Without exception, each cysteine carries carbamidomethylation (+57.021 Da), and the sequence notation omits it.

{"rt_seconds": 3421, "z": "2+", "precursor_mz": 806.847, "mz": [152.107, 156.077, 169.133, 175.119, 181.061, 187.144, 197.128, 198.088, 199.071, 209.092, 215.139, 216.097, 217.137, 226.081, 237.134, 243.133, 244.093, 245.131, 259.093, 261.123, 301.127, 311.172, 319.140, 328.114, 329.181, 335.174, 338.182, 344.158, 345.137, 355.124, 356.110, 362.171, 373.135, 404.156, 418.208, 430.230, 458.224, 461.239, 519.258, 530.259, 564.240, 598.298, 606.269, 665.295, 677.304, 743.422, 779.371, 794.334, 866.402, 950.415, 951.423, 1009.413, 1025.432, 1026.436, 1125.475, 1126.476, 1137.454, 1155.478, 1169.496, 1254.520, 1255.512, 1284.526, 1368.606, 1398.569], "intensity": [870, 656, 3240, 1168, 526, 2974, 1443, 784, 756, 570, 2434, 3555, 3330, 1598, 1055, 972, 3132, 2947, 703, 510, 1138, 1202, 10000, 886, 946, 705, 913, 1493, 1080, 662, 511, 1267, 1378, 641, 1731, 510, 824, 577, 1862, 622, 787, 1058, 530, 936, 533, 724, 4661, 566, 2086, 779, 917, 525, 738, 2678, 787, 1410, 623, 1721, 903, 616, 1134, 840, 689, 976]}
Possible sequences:
1. LTNEECSPYTVHY: 0.90
PTMs: only the fixed ones
Explained intensity: 64%
Neutral mass: 1611.679 Da
Order not shown by the fragments: L1-T2, P8-Y9, H12-Y13
Fragment ions:
a2+ 187.144
b2-H2O+ 197.128
TN-H2O internal 198.088
b2+ 215.139
TN internal 216.097
NE-H2O internal 226.081
VH internal 237.134
NE internal 244.093
EE internal 259.093
PY internal 261.123
y2-H2O+ 301.127
b3-H2O+ 311.172
y2+ 319.140
b3+ 329.181
TVH internal 338.182
PYT-H2O internal 344.158
NEE-H2O internal 355.124
PYT internal 362.171
NEE internal 373.135
y3+ 418.208
a4+ 430.230
b4+ 458.224
PYTV internal 461.239
y4+ 519.258
PYTVH internal 598.298
y6+ 779.371
y7+ 866.402
y8+ 1026.436
y9-H2O+ 1137.454
y9+ 1155.478
y10+ 1284.526
y11+ 1398.569

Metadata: The sample derives from Cupriavidus metallidurans CH34. Sample conditions: medium: Tris-buffered mineral salt medium with sodium gluconate. Protein cleavage by trypsin. Instrument and fragmentation method: Orbitrap Exploris 480, HCD.